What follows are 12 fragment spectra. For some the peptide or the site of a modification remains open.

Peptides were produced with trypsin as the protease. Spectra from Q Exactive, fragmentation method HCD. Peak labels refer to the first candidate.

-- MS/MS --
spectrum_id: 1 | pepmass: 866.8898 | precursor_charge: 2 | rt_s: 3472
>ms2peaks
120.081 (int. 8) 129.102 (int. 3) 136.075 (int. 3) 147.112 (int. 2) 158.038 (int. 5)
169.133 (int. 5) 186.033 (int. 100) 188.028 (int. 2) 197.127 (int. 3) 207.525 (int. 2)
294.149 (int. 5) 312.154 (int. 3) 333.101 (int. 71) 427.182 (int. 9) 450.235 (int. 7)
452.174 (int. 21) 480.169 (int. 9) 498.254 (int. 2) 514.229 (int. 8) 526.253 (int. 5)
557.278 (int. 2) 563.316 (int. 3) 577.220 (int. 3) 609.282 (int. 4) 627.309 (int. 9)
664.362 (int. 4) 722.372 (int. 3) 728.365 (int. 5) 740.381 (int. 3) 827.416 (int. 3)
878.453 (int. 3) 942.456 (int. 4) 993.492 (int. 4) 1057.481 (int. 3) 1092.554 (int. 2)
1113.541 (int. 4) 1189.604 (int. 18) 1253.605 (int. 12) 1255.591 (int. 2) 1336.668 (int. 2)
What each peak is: none made
Interpretation: no confident match

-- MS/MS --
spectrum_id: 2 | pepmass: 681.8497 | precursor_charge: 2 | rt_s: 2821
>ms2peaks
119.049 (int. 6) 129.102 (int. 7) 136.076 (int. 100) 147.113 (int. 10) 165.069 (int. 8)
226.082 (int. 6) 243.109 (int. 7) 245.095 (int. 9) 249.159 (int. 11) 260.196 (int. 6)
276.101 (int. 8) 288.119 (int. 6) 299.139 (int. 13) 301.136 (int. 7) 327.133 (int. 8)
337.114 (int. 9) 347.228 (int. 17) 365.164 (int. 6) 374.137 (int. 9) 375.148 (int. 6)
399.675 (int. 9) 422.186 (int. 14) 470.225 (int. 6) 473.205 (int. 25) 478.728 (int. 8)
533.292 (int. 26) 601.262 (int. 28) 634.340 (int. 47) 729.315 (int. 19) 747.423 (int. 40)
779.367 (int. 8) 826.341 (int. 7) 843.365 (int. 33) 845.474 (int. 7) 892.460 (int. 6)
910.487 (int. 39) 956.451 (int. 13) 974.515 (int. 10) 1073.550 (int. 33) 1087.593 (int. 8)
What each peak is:
845.474: y7
974.515: y8 +E
1087.593: y9 +L
276.101: b2 +M(+15.99)Q
Interpretation: M(+15.99)QLEVTDILER, possible

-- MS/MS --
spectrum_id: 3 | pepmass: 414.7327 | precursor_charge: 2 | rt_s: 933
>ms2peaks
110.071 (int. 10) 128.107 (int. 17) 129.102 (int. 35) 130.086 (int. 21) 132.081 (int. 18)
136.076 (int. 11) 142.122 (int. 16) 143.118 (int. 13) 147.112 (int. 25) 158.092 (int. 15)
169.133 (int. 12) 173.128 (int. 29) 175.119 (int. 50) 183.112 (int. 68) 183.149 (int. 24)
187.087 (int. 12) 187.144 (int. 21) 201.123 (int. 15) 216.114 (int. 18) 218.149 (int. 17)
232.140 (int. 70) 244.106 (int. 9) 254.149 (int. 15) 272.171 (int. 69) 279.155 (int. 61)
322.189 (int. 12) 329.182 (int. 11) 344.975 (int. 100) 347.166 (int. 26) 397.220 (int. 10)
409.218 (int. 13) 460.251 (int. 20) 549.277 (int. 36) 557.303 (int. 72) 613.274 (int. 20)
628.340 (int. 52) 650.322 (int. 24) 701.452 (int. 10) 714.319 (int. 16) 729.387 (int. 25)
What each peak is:
175.119: y1 +R
232.140: y2 +G
347.166: y3 +D
460.251: y4 +I
557.303: y5 +P
279.155: y5 2+
628.340: y6 +A
729.387: y7 +T
201.123: b2 +VT
158.092: y1-NH3
183.112: b2-H2O
254.149: b3-H2O
173.128: a2
Interpretation: VTAPIDGR, confident
Mods: none | Chemical formula: C35H61N11O12 | Mass error: +0.9 ppm | Share of listed intensity explained: 46% | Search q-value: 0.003

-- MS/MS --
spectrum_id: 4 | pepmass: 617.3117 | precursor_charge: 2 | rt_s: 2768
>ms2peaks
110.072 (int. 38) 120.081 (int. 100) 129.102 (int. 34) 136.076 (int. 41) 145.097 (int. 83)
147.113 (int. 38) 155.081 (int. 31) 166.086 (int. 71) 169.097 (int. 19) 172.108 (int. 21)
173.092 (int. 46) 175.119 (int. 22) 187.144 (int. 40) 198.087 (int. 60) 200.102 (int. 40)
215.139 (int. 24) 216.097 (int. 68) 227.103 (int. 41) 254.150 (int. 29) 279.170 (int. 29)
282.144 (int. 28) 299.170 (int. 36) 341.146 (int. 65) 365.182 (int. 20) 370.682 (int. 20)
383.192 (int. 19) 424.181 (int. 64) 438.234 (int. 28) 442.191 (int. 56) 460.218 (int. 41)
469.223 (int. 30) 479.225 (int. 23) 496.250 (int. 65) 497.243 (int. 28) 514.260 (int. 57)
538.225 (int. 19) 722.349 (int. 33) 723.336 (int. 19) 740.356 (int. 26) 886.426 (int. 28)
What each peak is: none made
Interpretation: no confident match

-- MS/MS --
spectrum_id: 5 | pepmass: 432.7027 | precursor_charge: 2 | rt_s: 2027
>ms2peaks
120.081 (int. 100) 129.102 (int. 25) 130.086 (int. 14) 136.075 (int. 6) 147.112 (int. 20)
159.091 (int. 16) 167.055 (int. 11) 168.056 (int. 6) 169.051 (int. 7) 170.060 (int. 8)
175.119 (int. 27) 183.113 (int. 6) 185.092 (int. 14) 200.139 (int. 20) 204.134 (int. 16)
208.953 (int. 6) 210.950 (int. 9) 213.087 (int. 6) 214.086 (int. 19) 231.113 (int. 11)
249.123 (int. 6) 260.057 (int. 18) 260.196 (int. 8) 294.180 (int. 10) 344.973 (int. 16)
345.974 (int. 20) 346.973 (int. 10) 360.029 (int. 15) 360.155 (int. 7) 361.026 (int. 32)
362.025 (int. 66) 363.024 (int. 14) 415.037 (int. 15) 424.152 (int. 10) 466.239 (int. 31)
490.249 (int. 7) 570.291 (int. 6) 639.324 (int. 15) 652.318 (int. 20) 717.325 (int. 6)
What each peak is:
175.119: y1 +R
466.239: y4 +GSF
652.318: y5 +W
213.087: b2 +DP
185.092: a2
120.081: F immonium
159.091: W immonium
Interpretation: DPWGSFR, possible

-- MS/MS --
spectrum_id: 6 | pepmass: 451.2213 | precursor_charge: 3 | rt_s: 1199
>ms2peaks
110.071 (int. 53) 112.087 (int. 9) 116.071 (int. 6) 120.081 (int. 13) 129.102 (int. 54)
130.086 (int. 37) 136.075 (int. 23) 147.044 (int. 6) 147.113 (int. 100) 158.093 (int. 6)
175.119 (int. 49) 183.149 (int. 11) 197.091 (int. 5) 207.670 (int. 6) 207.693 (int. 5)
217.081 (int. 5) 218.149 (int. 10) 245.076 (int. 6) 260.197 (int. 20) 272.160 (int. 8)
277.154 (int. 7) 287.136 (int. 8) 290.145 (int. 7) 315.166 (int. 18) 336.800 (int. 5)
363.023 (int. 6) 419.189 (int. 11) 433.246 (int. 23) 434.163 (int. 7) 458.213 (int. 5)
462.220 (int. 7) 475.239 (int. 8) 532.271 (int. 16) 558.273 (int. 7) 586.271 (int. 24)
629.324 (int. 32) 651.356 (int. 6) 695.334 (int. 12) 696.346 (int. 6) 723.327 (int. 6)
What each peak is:
175.119: y1 +R
290.145: y2 +D
419.189: y3 +E
532.271: y4 +L
629.324: y5 +P
315.166: y5 2+
458.213: b3 +RDW
586.271: b4 +Q
723.327: b5 +H
158.093: y1-NH3
695.334: a5
110.071: H immonium
112.087: R-NH3 immonium
Interpretation: RDWQHPLEDR, confident
Mods: none | Chemical formula: C58H86N20O18 | Mass error: -0.6 ppm | Share of listed intensity explained: 38% | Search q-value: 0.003

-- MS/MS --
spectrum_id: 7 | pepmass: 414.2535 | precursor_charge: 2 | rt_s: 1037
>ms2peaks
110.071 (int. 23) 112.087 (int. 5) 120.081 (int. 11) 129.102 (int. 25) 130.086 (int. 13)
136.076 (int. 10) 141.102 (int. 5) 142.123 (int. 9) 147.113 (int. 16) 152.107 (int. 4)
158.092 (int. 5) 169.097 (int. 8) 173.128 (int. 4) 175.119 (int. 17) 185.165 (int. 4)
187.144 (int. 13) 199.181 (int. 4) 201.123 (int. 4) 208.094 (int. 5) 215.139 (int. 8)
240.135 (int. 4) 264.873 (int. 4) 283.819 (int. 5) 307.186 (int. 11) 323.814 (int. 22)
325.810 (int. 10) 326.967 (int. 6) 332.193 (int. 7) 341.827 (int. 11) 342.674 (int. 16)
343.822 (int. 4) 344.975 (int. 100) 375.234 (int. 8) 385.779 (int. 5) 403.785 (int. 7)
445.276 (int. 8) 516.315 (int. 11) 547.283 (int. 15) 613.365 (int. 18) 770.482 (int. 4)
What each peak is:
147.113: y1 +K
332.193: y3 +GQ
445.276: y4 +L
516.315: y5 +A
613.365: y6 +P
307.186: y6 2+
215.139: b2 +LT
129.102: y1-H2O
130.086: y1-NH3
187.144: a2
Interpretation: LTPALGQK, probable
Mods: none | Chemical formula: C37H66N10O11 | Mass error: +1.4 ppm | Share of listed intensity explained: 28% | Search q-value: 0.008

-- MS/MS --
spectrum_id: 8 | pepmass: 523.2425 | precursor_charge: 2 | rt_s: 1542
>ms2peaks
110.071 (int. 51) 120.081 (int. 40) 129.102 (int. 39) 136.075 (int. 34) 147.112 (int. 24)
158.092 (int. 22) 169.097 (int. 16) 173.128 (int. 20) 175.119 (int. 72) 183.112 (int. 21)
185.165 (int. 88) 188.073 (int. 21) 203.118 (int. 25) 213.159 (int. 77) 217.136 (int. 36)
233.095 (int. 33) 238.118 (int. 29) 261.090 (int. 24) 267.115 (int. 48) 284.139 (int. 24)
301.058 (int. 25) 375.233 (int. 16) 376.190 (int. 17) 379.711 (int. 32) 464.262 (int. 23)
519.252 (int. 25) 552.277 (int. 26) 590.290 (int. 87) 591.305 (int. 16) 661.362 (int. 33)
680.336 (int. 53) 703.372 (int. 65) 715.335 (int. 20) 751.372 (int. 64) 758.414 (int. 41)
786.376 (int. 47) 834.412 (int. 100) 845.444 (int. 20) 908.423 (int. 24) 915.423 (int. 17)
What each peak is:
175.119: y1 +R
464.262: y4 +AFA
680.336: y6 +SE
751.372: y7 +A
376.190: y7 2+
158.092: y1-NH3
267.115: a2
120.081: F immonium
Interpretation: M(+15.99)FASEAFAR, likely

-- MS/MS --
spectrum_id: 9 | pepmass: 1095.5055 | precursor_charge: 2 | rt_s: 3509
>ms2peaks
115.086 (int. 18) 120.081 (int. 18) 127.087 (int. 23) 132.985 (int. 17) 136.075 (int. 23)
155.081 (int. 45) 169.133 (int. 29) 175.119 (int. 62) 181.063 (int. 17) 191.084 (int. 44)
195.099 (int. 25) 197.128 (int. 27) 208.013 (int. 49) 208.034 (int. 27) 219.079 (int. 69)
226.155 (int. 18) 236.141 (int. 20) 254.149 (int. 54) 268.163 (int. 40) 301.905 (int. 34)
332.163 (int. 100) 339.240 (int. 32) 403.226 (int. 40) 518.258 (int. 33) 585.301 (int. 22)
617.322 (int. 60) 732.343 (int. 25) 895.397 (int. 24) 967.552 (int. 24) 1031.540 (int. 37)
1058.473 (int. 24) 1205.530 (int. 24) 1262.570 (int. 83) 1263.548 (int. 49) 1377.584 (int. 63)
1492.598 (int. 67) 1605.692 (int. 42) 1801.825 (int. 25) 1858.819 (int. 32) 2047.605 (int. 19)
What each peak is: none made
Interpretation: no peptide assigned

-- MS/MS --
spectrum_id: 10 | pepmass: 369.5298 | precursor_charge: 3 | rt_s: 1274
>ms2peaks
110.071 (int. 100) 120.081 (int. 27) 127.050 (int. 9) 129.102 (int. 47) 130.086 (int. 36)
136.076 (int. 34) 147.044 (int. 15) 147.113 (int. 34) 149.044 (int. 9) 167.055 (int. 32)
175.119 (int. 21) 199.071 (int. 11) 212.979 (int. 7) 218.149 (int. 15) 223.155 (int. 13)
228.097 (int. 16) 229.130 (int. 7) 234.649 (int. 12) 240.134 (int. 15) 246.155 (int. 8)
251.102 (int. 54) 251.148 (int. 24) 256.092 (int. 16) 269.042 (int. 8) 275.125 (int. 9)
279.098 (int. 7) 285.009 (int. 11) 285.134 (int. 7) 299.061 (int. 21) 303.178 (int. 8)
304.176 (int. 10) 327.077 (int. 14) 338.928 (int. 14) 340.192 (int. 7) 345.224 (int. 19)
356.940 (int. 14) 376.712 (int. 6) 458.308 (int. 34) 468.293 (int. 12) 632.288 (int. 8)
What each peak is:
147.113: y1 +K
218.149: y2 +A
251.148: b2 +HI
129.102: y1-H2O
130.086: y1-NH3
223.155: a2
110.071: H immonium
Interpretation: HIHEVC(+57.02)LAK, unlikely / LYC(+57.02)DPLVAR, unlikely
Another sequence also explains some of the peaks.

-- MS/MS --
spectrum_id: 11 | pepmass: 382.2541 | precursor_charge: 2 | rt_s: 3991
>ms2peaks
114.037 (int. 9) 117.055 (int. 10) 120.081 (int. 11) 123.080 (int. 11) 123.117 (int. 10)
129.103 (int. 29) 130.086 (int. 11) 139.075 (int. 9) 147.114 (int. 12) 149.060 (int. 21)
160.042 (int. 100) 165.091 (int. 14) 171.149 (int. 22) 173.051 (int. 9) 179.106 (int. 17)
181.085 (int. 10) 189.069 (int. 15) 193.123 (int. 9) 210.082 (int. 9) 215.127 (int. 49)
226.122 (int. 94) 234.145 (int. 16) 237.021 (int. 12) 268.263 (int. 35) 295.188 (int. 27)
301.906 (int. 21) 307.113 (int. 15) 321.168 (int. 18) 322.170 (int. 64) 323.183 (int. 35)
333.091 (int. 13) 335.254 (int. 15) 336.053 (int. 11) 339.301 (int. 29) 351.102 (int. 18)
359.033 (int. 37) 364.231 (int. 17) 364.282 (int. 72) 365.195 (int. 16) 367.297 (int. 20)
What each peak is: none made
Interpretation: no reliable match

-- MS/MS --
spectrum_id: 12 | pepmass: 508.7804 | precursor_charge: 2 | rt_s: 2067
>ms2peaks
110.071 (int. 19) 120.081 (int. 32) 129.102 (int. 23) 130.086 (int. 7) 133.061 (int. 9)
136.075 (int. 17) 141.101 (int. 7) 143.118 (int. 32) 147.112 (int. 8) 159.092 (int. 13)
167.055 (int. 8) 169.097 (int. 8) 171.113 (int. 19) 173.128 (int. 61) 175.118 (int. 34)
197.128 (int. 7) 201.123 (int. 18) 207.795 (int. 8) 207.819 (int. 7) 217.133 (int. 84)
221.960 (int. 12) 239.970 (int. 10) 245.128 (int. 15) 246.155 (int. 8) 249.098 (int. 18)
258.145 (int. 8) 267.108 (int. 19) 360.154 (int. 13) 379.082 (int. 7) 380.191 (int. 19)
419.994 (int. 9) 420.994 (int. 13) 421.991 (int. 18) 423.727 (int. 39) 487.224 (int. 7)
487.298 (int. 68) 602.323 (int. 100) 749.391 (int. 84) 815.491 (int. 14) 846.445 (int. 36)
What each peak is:
175.118: y1 +R
246.155: y2 +A
487.298: y5 +GAL
602.323: y6 +D
749.391: y7 +F
846.445: y8 +P
423.727: y8 2+
171.113: b2 +VA
143.118: a2
141.101: int(AP-CO)
169.097: int(AP)
217.133: int(PF-CO)
245.128: int(PF)
360.154: int(PFD)
120.081: F immonium
Interpretation: VAPFDGALAR, probable
Mods: none | Chemical formula: C46H73N13O13 | Mass error: +1.1 ppm | Share of listed intensity explained: 62% | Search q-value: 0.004